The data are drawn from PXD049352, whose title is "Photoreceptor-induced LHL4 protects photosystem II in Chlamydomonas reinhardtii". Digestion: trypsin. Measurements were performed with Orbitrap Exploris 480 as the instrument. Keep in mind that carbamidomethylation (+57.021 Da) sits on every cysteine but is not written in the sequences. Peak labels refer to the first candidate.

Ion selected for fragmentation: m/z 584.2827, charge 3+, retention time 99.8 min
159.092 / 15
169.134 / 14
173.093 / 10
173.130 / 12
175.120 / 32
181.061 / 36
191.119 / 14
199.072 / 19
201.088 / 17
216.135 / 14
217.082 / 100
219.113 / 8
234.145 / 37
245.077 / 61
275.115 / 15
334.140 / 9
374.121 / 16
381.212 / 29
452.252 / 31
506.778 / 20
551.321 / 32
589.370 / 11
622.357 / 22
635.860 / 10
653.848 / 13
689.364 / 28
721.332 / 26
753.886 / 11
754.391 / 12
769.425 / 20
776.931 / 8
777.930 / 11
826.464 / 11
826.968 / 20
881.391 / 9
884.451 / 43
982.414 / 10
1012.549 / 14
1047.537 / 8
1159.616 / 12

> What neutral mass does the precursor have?
Evaluating 3 × (m/z − 1.00728) gives 1749.826 Da.

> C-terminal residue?
Residue: lysine (K).

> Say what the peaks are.
234.145 = y2 | 381.212 = y3 | 452.252 = y4 | 551.321 = y5 | 622.357 = y6 | 769.425 = y7 | 884.451 = y8 | 1012.549 = y9 | 506.778 = y9^2 | 1159.616 = y10 | 653.848 = y11^2 | 689.364 = y12^2 | 753.886 = y13^2 | 245.077 = b2 | 374.121 = b3 | 982.414 = b8 | 216.135 = y2-H2O | 217.082 = a2 | 173.093 = internal-EA-CO | 191.119 = internal-AF-CO | 201.088 = internal-EA | 219.113 = internal-AF | 334.140 = internal-DFA | 754.391 = y13^2 13C

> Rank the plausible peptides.
DEEAFFKDFAVAFSK
Match confidence: 0.99

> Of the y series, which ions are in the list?
y2, y3, y4, y5, y6, y7, y8, y9, y10, y11, y12 and y13.

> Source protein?
Cytochrome c peroxidase, mitochondrial (CHLRE_09g401886v5, A0A2K3DF40), residues 345 to 359.